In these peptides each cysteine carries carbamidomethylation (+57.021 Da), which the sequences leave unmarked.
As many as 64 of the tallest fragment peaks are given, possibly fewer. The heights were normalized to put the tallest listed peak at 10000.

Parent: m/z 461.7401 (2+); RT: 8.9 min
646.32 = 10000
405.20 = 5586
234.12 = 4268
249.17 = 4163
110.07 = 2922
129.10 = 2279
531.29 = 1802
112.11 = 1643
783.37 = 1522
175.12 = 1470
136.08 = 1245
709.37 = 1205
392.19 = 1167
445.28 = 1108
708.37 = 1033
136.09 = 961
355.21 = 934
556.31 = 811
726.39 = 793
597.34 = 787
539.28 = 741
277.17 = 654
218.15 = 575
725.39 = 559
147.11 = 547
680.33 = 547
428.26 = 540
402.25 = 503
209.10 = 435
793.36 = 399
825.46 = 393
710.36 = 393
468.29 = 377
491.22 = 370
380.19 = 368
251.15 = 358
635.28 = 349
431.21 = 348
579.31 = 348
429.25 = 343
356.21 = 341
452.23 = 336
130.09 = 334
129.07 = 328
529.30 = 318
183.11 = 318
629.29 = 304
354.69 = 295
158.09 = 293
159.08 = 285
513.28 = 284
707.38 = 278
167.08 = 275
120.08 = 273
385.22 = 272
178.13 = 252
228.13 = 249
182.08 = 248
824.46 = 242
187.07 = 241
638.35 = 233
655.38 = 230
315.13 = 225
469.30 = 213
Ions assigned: [(175.12, "y1+"), (402.25, "y3+"), (531.29, "y4+"), (646.32, "y5+"), (783.37, "y6+"), (277.17, "b2+"), (392.19, "b3+"), (635.28, "b5+"), (158.09, "y1-NH3+"), (385.22, "y3-NH3+"), (513.28, "y4-H2O+"), (629.29, "y5-NH3+"), (112.11, "a1+"), (249.17, "a2+"), (228.13, "internal-NL"), (110.07, "immonium H")]
Ranking:
1. (+26.02)-IHDENLR | 0.85
Mods: an acetaldehyde adduct on the N-terminus; From protein: Luc7-like protein 3 (LUC7L3, O95232); Taxon: Homo sapiens; Neutral mass: 921.466 Da; Order not shown by the fragments: none

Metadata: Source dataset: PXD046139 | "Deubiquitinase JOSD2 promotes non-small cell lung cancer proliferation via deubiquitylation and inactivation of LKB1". Organism: Homo sapiens. The study asks how the deubiquitinase JOSD2 promotes non-small cell lung cancer growth, and it identifies LKB1 as a substrate whose kinase activity JOSD2 suppresses. Proteolysis was carried out with trypsin. Spectra were recorded on Q Exactive Plus using HCD fragmentation.